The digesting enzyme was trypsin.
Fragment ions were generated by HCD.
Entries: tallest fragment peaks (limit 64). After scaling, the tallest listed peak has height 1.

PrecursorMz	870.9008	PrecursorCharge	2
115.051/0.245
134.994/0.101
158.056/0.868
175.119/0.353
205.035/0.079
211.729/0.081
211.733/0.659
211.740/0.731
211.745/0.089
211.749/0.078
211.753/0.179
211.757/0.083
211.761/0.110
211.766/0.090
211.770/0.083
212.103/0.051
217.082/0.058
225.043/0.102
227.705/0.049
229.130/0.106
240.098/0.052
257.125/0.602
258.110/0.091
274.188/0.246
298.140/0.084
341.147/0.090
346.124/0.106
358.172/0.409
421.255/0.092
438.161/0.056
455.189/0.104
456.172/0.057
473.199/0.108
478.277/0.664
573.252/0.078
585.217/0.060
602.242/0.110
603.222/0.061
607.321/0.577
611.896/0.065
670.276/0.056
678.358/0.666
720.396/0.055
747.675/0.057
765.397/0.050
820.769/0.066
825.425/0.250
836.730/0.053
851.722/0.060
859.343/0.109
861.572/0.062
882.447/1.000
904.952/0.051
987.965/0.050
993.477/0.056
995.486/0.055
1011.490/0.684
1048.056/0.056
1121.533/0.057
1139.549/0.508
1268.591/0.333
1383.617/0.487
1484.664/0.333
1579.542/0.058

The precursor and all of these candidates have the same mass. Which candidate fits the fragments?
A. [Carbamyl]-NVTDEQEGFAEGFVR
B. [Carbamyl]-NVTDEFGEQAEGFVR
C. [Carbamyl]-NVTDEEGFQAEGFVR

A ([Carbamyl]-NVTDEQEGFAEGFVR). b and y ions matched to peaks: 19 for A, 15 for B and 15 for C.

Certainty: 0.99
Peak labels: 882.447 is y_8, 158.056 is b_1, 1011.490 is y_9, 678.358 is y_6, 478.277 is y_4, 257.125 is b_2, 607.321 is y_5, 1139.549 is y_10, 1383.617 is y_12, 358.172 is b_3, 175.119 is y_1, 1268.591 is y_11, 1484.664 is y_13, 825.425 is y_7, 274.188 is y_2, 602.242 is b_5, 859.343 is b_7, 473.199 is b_4, 346.124 is internal TDE, 229.130 is a_2, 455.189 is b_4-H2O, 421.255 is y_3, 258.110 is internal EQ, 341.147 is b_3-NH3, 585.217 is b_5-NH3, 217.082 is internal TD, 456.172 is b_4-NH3, 1121.533 is y_10-H2O, 993.477 is y_9-H2O, 240.098 is b_2-NH3